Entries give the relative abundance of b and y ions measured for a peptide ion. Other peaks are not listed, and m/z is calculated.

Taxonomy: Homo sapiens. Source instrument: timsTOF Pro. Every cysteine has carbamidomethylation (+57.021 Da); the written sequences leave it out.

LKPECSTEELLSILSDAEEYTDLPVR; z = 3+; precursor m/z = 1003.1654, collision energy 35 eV
371.240	71	y3
484.324	62	y4
599.351	13	y5
694.342	76	b12 2+
697.825	62	y12 2+
700.399	51	y6
750.884	30	b13 2+
807.426	100	b14 2+
863.462	42	y7
943.974	47	b17 2+
992.505	24	y8
1187.561	50	b10
1192.584	53	y10
1205.073	60	b21 2+
1262.586	7	b22 2+
1319.128	66	b23 2+
1387.677	28	b12
1500.761	54	b13

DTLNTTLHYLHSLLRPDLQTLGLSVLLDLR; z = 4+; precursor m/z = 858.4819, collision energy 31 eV
516.314	51	y4
629.398	100	y5
728.466	9	y6
928.583	61	y8
961.575	20	y17 2+
985.604	60	y9
1130.163	78	y20 2+

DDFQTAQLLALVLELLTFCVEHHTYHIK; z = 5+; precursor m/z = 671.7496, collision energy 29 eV
397.256	80	y3
607.236	85	b5
678.273	51	b6
735.851	100	y11 2+
806.332	39	b7
899.459	57	y14 2+
963.980	51	y15 2+
1020.522	35	y16 2+
1032.500	28	b9
1103.537	7	b10

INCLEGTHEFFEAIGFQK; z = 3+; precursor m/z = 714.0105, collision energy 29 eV
388.165	36	b3
396.716	42	y7 2+
527.735	28	b9 2+
630.292	29	b5
663.382	29	y6
674.803	39	b11 2+
727.359	43	y12 2+
755.870	54	y13 2+
792.425	16	y7
820.391	51	y14 2+
876.933	37	y15 2+
939.493	38	y8
956.949	100	y16 2+
1013.970	38	y17 2+
1086.562	38	y9
1215.604	30	y10

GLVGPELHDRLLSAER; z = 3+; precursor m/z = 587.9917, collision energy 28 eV
270.181	63	b3
327.203	44	b4
422.754	51	y7 2+
462.231	39	y4
548.797	49	y9 2+
575.315	22	y5
605.339	58	y10 2+
650.872	26	b12 2+
666.382	47	b7
669.860	41	y11 2+
688.399	24	y6
718.386	70	y12 2+
746.897	100	y13 2+
796.431	42	y14 2+
803.441	22	b8
844.500	16	y7
1435.765	19	y12

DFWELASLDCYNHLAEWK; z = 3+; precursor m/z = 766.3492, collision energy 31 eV
333.192	34	y2
449.182	77	b3
449.233	28	y7 2+
533.272	30	y4
578.225	44	b4
691.309	82	b5
724.835	34	y11 2+
762.346	31	b6
768.351	49	y12 2+
783.415	42	y6
803.870	100	y13 2+
860.412	84	y14 2+
924.933	77	y15 2+
982.928	33	b16 2+
1017.973	36	y16 2+
1220.552	24	y9

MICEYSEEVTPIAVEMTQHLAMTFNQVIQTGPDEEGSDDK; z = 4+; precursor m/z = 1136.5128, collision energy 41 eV
405.162	50	b3
521.220	72	y5
534.205	71	b4
639.260	41	y12 2+
650.263	47	y6
695.802	100	y13 2+
697.268	48	b5
784.300	42	b6
990.445	54	y18 2+
991.385	56	y9
1042.386	43	b8
1048.406	51	y10
1141.454	68	b9
1149.454	46	y11
1277.513	71	y12
1282.581	50	b22 2+

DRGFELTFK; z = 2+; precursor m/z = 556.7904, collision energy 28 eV
272.135	81	b2
294.181	49	y2
395.229	57	y3
476.225	100	b4
508.313	89	y4
605.268	56	b5
718.352	45	b6
784.424	59	y6
819.400	27	b7
841.445	43	y7
966.468	38	b8

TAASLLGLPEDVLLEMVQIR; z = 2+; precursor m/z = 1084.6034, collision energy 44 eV
288.203	98	y2
416.262	77	y3
444.245	88	b5
557.329	10	b6
614.351	32	b7
727.435	78	b8
775.413	100	y6
1001.581	58	y8
1280.710	46	b13
1441.772	73	y12

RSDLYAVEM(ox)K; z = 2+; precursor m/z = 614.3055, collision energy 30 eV
359.167	78	b3
423.191	59	y3
472.251	33	b4
522.259	86	y4
593.296	100	y5
635.315	42	b5
706.352	30	b6
805.420	79	b7
869.444	43	y7
934.463	37	b8
1081.498	22	b9

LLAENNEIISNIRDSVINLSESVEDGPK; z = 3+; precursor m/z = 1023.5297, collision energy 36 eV
301.187	100	y3
644.325	12	y6
784.384	69	b7
860.400	79	y8
872.939	48	y16 2+
897.468	49	b8
947.432	37	y9
1005.037	37	b18 2+
1030.019	30	y19 2+
1061.579	64	b19 2+
1174.559	38	y11
1386.188	65	y25 2+

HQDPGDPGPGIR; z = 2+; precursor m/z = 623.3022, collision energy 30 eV
266.125	83	b2
381.152	30	b3
596.352	100	y6
650.253	22	b6
865.453	43	y9
980.480	25	y10
1108.538	24	y11

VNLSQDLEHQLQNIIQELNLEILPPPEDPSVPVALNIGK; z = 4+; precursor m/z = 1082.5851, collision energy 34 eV
317.218	17	y3
406.255	18	y8 2+
414.235	14	b4
431.261	12	y4
544.345	21	y5
547.832	52	y11 2+
605.346	7	y12 2+
615.382	15	y6
657.320	15	b6
703.357	27	b12 2+
718.393	13	y14 2+
760.379	22	b13 2+
766.920	28	y15 2+
811.504	35	y8
815.446	100	y16 2+
816.921	43	b14 2+
871.988	35	y17 2+
873.463	27	b15 2+
899.447	12	b8
910.572	16	y9
928.530	14	y18 2+
937.492	18	b16 2+
993.051	19	y19 2+
997.604	18	y10
1002.013	19	b17 2+
1058.555	12	b18 2+
1094.657	5	y11
1115.577	18	b19 2+
1163.157	13	y22 2+
1172.119	17	b20 2+
1227.678	10	y23 2+
1236.640	12	b21 2+
1277.648	14	b11
1291.707	13	y24 2+
1293.182	26	b22 2+
1349.724	8	b23 2+
1405.707	11	b12
1435.779	4	y14
1532.832	5	y15
1629.885	7	y16

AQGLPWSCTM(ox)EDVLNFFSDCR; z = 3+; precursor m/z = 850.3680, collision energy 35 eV
257.124	59	b3
335.150	51	y2
370.208	77	b4
450.177	44	y3
473.198	81	y7 2+
529.740	93	y8 2+
537.209	100	y4
653.341	83	b6
684.277	74	y5
740.373	83	b7
831.345	86	y6
945.388	65	y7
1058.472	41	y8
1090.448	51	y17 2+